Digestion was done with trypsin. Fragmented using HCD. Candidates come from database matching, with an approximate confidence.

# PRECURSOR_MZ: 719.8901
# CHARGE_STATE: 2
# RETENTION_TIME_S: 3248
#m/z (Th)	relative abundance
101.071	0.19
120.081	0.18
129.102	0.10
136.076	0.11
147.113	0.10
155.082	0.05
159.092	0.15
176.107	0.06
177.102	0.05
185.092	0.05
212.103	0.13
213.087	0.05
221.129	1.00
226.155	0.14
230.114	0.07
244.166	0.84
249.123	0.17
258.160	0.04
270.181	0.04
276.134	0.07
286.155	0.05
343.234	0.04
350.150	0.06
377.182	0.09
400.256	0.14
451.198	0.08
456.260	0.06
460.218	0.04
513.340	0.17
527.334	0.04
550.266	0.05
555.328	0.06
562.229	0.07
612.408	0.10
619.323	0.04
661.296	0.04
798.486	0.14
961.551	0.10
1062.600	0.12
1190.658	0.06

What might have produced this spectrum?
* TFQTYWVLGVPK (0.99)

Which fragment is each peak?
101.071 immonium Q, 120.081 immonium F, 129.102 y1-18, 136.076 immonium Y, 147.113 y1, 159.092 immonium W, 212.103 int QT-18, 221.129 a2, 226.155 y2-18, 230.114 int QT, 244.166 y2, 249.123 b2, 258.160 int WV-28, 270.181 int VLG, 276.134 int FQ, 286.155 int WV, 343.234 y3, 350.150 int YW, 377.182 b3, 400.256 y4, 451.198 int TYW, 456.260 int WVLG, 460.218 b4-18, 513.340 y5, 550.266 int TYWV, 612.408 y6, 798.486 y7, 961.551 y8, 1062.600 y9, 1190.658 y10

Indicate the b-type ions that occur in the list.
b2 and b3.

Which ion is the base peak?
You are looking at a2 at m/z 221.129, which corresponds to the first 2 residues (TF), charge 1+, minus CO.